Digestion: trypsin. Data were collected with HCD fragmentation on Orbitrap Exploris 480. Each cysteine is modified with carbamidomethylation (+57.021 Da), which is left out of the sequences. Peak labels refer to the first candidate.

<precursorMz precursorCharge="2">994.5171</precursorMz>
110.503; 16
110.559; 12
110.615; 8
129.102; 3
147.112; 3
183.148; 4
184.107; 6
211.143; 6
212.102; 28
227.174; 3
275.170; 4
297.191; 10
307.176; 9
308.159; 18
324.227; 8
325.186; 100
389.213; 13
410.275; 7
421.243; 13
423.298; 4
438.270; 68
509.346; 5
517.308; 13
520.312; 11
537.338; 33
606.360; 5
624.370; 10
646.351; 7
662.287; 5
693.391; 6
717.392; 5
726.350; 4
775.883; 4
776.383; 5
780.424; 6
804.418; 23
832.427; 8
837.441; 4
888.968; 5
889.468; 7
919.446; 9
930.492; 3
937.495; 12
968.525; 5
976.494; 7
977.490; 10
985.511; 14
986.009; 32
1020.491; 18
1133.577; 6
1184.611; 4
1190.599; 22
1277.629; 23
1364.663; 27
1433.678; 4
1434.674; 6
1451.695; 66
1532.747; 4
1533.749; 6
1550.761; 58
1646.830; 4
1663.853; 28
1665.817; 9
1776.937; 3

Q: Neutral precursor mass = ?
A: M = (m/z − 1.00728) × 2 = 1987.020 Da.

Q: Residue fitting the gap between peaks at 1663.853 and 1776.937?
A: Subtraction gives 113.084, which matches the residue mass of leucine or isoleucine (L/I) (113.084).

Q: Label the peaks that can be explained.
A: 129.102 y1-H2O, 147.112 y1, 183.148 int(PI-CO), 184.107 a2, 211.143 int(PI), 212.102 b2, 227.174 int(II), 275.170 y2, 297.191 a3, 307.176 b3-H2O, 308.159 b3-NH3, 324.227 int(PII), 325.186 b3, 389.213 y3, 410.275 a4, 421.243 b4-NH3, 423.298 int(PIIV), 438.270 b4, 509.346 a5, 517.308 y4, 520.312 b5-NH3, 537.338 b5, 606.360 b6-H2O, 624.370 b6, 646.351 y5, 693.391 b7-H2O, 717.392 y6, 726.350 y14(2+), 775.883 y15(2+), 776.383 y15(2+) iso1, 780.424 b8-H2O, 804.418 y7, 832.427 y16(2+), 837.441 b9-H2O, 888.968 y17(2+), 889.468 y17(2+) iso1, 919.446 y8, 937.495 y18(2+), 985.511 precursor-H2O(2+), 986.009 precursor-NH3(2+), 1020.491 y9, 1133.577 y10, 1184.611 b12, 1190.599 y11, 1277.629 y12, 1364.663 y13, 1433.678 y14-H2O, 1434.674 y14-NH3, 1451.695 y14, 1532.747 y15-H2O, 1533.749 y15-H2O iso1, 1550.761 y15, 1646.830 y16-NH3, 1663.853 y16, 1776.937 y17

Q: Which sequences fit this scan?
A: NPIIVSSSGLTDSAEKNQK
Reliability: very high